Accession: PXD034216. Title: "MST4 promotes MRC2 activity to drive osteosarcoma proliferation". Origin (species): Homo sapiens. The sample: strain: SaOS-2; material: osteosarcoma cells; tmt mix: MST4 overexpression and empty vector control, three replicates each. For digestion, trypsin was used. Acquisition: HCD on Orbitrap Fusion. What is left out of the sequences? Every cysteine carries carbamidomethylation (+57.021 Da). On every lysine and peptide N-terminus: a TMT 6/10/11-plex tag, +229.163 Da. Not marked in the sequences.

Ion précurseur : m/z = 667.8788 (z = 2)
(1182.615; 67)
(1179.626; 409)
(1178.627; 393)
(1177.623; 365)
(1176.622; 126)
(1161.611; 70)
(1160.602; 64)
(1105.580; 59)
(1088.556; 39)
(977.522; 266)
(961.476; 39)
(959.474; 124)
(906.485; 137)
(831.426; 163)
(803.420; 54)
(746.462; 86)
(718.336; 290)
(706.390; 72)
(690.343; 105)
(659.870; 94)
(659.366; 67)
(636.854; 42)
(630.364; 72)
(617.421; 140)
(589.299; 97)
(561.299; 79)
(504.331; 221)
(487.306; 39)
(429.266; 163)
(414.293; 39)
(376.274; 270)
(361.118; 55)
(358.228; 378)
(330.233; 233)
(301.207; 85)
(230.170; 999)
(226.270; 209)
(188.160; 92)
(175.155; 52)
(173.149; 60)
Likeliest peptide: QACEIQK
Estimated probability: 99%
Bond coverage: 6 of 6
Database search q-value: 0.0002
Protein: Cx9C motif-containing protein 4 (CMC4, P56277)
Measured neutral mass: 1333.743 Da
Residues the ladder does not order: none
Ions assigned:
mz,ion
376.274,y1
504.331,y2
617.421,y3
746.462,y4
906.485,y5
977.522,y6
358.228,b1
429.266,b2
589.299,b3
718.336,b4
831.426,b5
959.474,b6
487.306,y2-NH3
330.233,a1
561.299,a3
690.343,a4
803.420,a5
659.366,parent-NH3^2+
361.118,int ACE
230.170,intact tag
659.870,parent-NH3^2+ M+1